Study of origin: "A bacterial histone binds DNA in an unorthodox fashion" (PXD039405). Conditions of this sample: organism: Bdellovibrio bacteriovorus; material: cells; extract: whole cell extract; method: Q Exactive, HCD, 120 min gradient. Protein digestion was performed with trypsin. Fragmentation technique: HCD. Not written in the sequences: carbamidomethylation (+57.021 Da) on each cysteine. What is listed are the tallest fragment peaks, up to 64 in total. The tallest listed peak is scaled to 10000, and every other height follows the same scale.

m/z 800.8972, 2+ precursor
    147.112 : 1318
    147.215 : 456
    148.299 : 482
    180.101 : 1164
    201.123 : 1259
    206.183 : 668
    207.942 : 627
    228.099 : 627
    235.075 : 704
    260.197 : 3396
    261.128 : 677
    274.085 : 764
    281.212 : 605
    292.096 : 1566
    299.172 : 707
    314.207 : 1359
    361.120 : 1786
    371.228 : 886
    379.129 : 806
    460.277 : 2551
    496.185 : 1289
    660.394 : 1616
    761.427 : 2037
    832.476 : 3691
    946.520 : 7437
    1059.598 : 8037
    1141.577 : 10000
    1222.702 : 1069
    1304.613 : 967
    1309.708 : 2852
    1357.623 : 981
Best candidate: SGM(ox)SYINATSIAEIK, probability 99%
Modifications: oxidation on M3; Precursor mass error: -1.0 ppm; Matched intensity: 64%
Fragment ions:
147.112 y1
260.197 y2
460.277 y4
660.394 y6
832.476 y8
946.520 y9
1059.598 y10
1309.708 y12
292.096 b3
379.129 b4
371.228 y3-H2O
228.099 b3-CH4SO
274.085 b3-H2O
361.120 b4-H2O
201.123 SI internal
235.075 M(ox)S internal
299.172 INA internal